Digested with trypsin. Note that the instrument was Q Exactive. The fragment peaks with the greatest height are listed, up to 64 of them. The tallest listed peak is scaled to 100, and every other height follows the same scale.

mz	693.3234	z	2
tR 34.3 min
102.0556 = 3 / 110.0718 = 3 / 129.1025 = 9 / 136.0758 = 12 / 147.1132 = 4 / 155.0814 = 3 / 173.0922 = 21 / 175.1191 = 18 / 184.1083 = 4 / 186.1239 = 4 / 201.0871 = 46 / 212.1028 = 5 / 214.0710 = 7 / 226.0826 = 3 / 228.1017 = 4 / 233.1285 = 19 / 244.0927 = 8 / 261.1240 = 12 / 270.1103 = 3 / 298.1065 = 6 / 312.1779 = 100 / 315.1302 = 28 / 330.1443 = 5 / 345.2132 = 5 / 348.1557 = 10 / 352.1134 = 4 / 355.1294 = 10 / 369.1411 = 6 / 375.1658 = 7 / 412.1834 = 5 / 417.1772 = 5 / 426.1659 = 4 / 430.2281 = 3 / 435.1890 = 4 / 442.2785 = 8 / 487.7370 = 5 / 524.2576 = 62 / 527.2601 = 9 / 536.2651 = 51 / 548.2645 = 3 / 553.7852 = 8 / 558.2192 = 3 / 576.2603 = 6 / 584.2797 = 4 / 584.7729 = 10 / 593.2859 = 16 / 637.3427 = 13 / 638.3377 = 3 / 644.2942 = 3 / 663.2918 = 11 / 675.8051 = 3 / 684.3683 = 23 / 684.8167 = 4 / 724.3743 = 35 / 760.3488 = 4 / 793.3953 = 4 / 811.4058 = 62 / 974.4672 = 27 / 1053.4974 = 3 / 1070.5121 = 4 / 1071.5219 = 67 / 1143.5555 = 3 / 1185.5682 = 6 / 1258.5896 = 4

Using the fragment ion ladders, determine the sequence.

The 2+ precursor at m/z 693.3234 corresponds to a neutral mass of 1384.632 Da.

y series read C-terminus first; origin at water plus a proton (19.018):
y1 175.1191: +156.1013 = R
y2 312.1779: +137.0588 = H
y4 524.2576: +212.0797 = a gap consistent with D + P
y5 637.3427: +113.0851 = L/I
y6 724.3743: +87.0316 = S
y7 811.4058: +87.0315 = S
y8 974.4672: +163.0614 = Y
y9 1071.5219: +97.0547 = P
y10 1185.5682: +114.0463 = N
From: last y ion; to: whole peptide (MH+); difference: 200.07 = a gap consistent with A + E

b-ion series, N-terminus onward, starting at 1.007 (a proton):
b2 201.0871: +200.0798 = a gap consistent with A + E
b3 315.1302: +114.0431 = N
b4 412.1834: +97.0532 = P

Sequence with mass gaps: {200.0798}NPYSSL{212.0797}HR. L stands for leucine or isoleucine, which have the same mass.

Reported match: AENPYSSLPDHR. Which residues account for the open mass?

200.0798 = AE (calculated 200.080)
212.0797 = PD (calculated 212.080)
Whole peptide: calculated 1384.637 Da, measured 1384.632.

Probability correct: 99%
Annotation: y2 = 312.18 | y9 = 1071.52 | y7 = 811.41 | y4 = 524.26 | y9^2+ = 536.27 | b2 = 201.09 | y6 = 724.37 | b3 = 315.13 | y8 = 974.47 | a2 = 173.09 | internal-PY-CO = 233.13 | y1 = 175.12 | y10^2+ = 593.29 | y5 = 637.34 | internal-PY = 261.12 | Y immonium = 136.08 | internal-PYS = 348.16 | y10-NH3^2+ = 584.77 | y9-H2O^2+ = 527.26 | internal-EN = 244.09 | internal-NPY = 375.17 | b3-NH3 = 298.11 | y10 = 1185.57 | y8^2+ = 487.74 | internal-PYS-H2O = 330.14 | internal-NP = 212.10 | b4 = 412.18 | y7-H2O = 793.40 | internal-PYSS = 435.19 | y10-H2O^2+ = 584.28 | internal-NP-CO = 184.11 | prec-NH3^2+ = 684.82 | b5-NH3 = 558.22 | internal-EN-H2O = 226.08 | E immonium = 102.06 | H immonium = 110.07